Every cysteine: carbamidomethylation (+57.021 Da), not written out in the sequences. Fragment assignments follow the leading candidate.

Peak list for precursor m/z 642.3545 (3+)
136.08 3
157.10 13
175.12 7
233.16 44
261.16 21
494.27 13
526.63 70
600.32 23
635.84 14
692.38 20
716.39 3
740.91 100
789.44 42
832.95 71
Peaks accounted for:
m/z 175.12: y1
m/z 233.16: a2
m/z 261.16: b2
m/z 526.63: y14+++
m/z 600.32: y10++
m/z 635.84: y11++
m/z 692.38: y12++
m/z 740.91: y13++
m/z 789.44: y14++
m/z 832.95: y15++
Peptide: LFSPPLAPELASELRER
Match confidence: good
Modifications: none; Elemental formula: C87H141N23O26; Theoretical neutral mass: 1924.0418 Da; Precursor error: -0.1 ppm; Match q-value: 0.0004; Taxon: Pseudomonas putida

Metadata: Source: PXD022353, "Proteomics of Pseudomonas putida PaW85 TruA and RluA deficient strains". The sample comes from Pseudomonas putida KT2440. Conditions of this sample: strain: PaW85 (KT2440 isogenic); material: whole cells; genotype: truA deletion; medium: M9 glucose + casamino acids; time: mid-log phase. Proteins were cut into peptides with trypsin. Data were collected on LTQ Orbitrap XL.